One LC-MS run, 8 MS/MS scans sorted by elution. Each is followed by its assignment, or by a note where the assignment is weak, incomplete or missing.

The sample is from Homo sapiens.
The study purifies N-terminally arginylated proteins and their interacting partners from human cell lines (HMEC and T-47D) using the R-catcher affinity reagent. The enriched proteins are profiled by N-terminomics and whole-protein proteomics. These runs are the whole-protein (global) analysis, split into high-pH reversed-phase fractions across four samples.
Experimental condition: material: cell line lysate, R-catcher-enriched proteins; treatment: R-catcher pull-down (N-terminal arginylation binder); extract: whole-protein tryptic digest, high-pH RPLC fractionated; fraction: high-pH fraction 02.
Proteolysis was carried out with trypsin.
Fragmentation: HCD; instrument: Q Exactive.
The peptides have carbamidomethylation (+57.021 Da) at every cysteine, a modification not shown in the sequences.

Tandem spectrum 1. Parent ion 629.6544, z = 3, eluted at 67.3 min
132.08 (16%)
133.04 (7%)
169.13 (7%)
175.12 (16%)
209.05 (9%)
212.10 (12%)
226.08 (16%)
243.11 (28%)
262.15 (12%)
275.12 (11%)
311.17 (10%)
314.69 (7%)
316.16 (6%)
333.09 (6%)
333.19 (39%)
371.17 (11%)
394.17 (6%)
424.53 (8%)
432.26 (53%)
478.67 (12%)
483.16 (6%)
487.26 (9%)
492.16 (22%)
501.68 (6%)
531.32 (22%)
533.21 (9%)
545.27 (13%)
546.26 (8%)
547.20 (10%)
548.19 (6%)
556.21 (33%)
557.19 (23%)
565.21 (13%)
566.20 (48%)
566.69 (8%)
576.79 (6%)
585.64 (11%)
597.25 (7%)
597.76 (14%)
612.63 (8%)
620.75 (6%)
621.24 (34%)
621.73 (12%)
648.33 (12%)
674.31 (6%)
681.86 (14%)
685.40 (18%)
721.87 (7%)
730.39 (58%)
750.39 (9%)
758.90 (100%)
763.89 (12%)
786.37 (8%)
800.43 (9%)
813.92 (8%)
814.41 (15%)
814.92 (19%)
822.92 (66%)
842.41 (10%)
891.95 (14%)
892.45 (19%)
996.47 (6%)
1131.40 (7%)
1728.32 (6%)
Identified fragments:
mz,ion
175.12,y_1+
226.08,b_2-NH3+
243.11,b_2+
262.15,y_2+
371.17,b_3+
545.27,y_5+
576.79,y_11++
674.31,y_6+
681.86,y_13++
721.87,y_14-NH3++
730.39,y_14++
758.90,y_15++
813.92,y_16-H2O++
814.41,y_16-NH3++
814.92,y_16-NH3++ isotope
822.92,y_16++
842.41,y_8+
996.47,y_10+
Leading candidate: NQQGPPLRGPPAEGPESR
How sure: confident
Alternative assignments: n/a
Explained intensity: 39%; Species: Homo sapiens; Neutral mass: 1885.941 Da

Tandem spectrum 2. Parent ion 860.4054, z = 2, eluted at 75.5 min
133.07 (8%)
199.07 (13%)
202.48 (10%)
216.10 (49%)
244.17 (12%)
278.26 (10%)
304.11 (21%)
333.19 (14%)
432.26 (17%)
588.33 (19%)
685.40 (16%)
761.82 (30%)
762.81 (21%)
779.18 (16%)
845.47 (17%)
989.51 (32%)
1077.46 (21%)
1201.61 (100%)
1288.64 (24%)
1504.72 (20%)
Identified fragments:
mz,ion
199.07,b_2-NH3+
216.10,b_2+
244.17,y_2+
304.11,internal-TDS
588.33,y_6+
845.47,y_9+
1201.61,y_13+
1288.64,y_14+
1504.72,y_16+
Leading candidate: SQTDSPDGSSGLGISSPK
How sure: probable
Alternative assignments: n/a
Explained intensity: 59%; Species: Homo sapiens; Neutral mass: 1718.796 Da

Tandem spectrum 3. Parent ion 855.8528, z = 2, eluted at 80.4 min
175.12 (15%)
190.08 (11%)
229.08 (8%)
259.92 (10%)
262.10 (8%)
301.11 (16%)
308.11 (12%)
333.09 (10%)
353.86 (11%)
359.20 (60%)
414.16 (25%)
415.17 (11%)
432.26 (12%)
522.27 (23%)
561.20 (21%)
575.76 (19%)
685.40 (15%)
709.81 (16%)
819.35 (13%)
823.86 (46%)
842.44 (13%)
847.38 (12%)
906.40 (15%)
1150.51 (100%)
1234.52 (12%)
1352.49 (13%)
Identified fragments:
mz,ion
175.12,y_1+
229.08,b_2+
301.11,internal-DGQ
359.20,y_3+
414.16,b_4+
522.27,y_4+
561.20,b_5+
575.76,y_9++
819.35,y_6+
823.86,prec-CH4SO++
906.40,y_7+
1150.51,y_9+
1352.49,b_11+
Leading candidate: [Acetyl]-ADGQM[Oxidation]PFSCHYPSR
How sure: confident
Alternative assignments: n/a
Explained intensity: 71%; Species: Homo sapiens; Neutral mass: 1709.691 Da

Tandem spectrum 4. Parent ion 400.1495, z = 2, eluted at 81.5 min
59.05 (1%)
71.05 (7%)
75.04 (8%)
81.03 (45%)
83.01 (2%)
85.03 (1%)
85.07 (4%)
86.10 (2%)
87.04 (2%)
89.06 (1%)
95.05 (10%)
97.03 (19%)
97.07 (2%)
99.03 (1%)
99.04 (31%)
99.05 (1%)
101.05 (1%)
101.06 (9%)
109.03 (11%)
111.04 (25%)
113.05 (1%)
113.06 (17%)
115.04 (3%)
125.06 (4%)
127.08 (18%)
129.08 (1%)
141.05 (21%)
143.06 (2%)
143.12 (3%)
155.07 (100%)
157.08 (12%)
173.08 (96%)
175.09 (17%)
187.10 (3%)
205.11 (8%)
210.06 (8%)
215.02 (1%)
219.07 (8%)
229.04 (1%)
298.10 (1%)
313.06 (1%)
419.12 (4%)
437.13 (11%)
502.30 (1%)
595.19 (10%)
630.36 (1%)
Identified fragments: -
Leading candidate: none found
Neutral mass: 798.284 Da

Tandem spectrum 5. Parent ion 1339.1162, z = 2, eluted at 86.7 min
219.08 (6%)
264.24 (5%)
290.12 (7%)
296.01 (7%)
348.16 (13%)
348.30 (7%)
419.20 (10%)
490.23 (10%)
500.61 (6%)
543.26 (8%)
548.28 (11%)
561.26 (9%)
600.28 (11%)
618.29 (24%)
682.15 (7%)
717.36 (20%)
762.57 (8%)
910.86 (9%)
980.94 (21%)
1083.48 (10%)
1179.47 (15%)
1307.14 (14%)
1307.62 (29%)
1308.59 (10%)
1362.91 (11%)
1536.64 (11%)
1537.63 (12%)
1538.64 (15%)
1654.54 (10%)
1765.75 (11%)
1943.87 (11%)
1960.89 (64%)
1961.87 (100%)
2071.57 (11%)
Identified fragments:
mz,ion
219.08,internal-M[Oxidation]A
290.12,internal-M[Oxidation]AA
348.16,b_3+
419.20,b_4+
490.23,b_5+
543.26,b_6-H2O+
548.28,y_4+
600.28,b_7-H2O+
618.29,b_7+
717.36,b_8+
980.94,y_17++
1536.64,y_13+
1537.63,y_13+ isotope
1538.64,y_13+ 2nd isotope
1960.89,y_17+
Leading candidate: SIM[Oxidation]AAAGVPVVEGYHGEDQSDQCLK
How sure: probable
Alternative assignments: n/a
Explained intensity: 45%; Species: Homo sapiens; Neutral mass: 2676.218 Da

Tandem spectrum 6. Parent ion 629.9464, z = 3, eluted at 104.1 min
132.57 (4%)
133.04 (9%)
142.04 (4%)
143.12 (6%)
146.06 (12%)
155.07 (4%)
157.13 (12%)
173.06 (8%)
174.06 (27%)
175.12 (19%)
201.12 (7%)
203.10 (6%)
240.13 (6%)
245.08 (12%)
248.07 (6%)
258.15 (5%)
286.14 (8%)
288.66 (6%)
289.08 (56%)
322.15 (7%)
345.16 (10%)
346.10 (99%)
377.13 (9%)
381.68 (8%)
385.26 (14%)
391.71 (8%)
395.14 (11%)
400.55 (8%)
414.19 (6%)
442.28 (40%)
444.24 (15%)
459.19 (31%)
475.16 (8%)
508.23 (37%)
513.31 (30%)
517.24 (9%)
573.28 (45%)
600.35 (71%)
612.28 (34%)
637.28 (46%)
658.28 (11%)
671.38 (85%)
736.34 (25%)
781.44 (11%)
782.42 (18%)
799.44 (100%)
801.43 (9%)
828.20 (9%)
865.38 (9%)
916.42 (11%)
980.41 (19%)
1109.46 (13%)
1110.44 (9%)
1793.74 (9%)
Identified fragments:
mz,ion
133.04,imm. C(cam)
157.13,a_2+
175.12,y_1+
258.15,y_2-CH4SO+
322.15,y_2+
345.16,b_3+
444.24,y_3-CH4SO+
508.23,y_3+
637.28,y_4+
736.34,y_5+
865.38,y_6+
916.42,y_7-CH4SO+
980.41,y_7+
1109.46,y_8+
Leading candidate: ALCSFVTEDEVEWM[Oxidation]R
How sure: confident
Alternative assignments: n/a
Explained intensity: 22%; Species: Homo sapiens; Neutral mass: 1886.817 Da

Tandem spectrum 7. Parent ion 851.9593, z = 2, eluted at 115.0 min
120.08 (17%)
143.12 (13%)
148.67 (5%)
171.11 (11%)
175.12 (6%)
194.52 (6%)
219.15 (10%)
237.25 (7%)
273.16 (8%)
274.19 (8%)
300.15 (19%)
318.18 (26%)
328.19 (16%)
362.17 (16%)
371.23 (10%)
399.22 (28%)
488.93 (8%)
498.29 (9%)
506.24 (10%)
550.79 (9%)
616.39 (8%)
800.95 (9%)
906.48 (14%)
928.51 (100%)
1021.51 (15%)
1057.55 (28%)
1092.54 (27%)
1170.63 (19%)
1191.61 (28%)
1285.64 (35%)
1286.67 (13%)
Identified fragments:
mz,ion
120.08,imm. F
175.12,y_1+
300.15,b_3+
328.19,internal-IDV
371.23,a_4+
399.22,b_4+
906.48,y_9+
1092.54,y_11+
1191.61,y_12+
Leading candidate: AIDVLVADANGFTAGLR
How sure: probable
Alternative assignments: n/a
Explained intensity: 31%; Species: Homo sapiens; Neutral mass: 1701.904 Da
Further peaks fit a co-eluting peptide: AVFVDLEPTVIDEVR/2 at m/z 851.46, with b_2+ 171.11, y_2+ 274.19, b_3+ 318.18, y_8+ 928.51, y_9+ 1057.55, y_10+ 1170.63

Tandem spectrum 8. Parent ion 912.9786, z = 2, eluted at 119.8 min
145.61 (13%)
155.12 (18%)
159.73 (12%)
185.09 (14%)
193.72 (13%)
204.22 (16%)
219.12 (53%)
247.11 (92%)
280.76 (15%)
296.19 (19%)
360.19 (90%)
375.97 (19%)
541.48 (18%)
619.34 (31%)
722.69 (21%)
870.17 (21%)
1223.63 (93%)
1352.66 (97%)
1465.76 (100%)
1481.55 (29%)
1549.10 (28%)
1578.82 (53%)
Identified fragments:
mz,ion
219.12,a_2+
247.11,b_2+
296.19,b_3-CH4SO+
360.19,b_3+
619.34,y_5+
1223.63,y_10+
1352.66,y_11+
1465.76,y_12+
1578.82,y_13+
Leading candidate: M[Oxidation]VLLESEQFLTELTR
How sure: probable
Alternative assignments: n/a
Explained intensity: 73%; Species: Homo sapiens; Neutral mass: 1823.943 Da